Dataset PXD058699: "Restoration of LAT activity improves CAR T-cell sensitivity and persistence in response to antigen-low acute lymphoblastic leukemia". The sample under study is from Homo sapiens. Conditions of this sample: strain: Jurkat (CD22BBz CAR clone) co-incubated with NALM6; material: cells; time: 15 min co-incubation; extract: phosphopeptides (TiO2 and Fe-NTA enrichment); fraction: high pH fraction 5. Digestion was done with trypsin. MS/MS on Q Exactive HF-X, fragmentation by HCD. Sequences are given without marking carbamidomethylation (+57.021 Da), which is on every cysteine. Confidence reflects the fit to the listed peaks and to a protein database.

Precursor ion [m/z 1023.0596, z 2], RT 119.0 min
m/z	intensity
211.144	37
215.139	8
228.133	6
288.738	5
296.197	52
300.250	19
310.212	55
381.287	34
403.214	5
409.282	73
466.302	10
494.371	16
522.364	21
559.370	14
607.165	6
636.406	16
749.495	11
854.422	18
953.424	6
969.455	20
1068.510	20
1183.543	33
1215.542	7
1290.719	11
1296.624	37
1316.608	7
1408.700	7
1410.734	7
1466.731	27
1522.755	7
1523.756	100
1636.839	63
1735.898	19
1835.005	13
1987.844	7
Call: LPVVIGGLLDVDCSEDVIK[+4.0251]
Match probability: 99%
Other contenders: -
Formula: C90H149[2H]4N21O30S; Mass error: -0.9 ppm; Matched intensity: 84%; Backbone bonds with an ion: 11 of 18; Source protein: Clathrin heavy chain 1 (CLTC, Q00610); Protein positions: 812-830; Taxon: Homo sapiens; Order taken from the database: L1-P2, C13-K19
Fragment ions:
- b2, 211.144
- internal IGG, 228.133
- internal PVV, 296.197
- b3, 310.212
- a4, 381.287
- b4, 409.282
- internal PVVIG, 466.302
- a5, 494.371
- b5, 522.364
- b7, 636.406
- b8, 749.495
- y7, 854.422
- y8, 969.455
- y9, 1068.510
- y10, 1183.543
- y11, 1296.624
- y13, 1466.731
- y14, 1523.756
- y15, 1636.839
- y16, 1735.898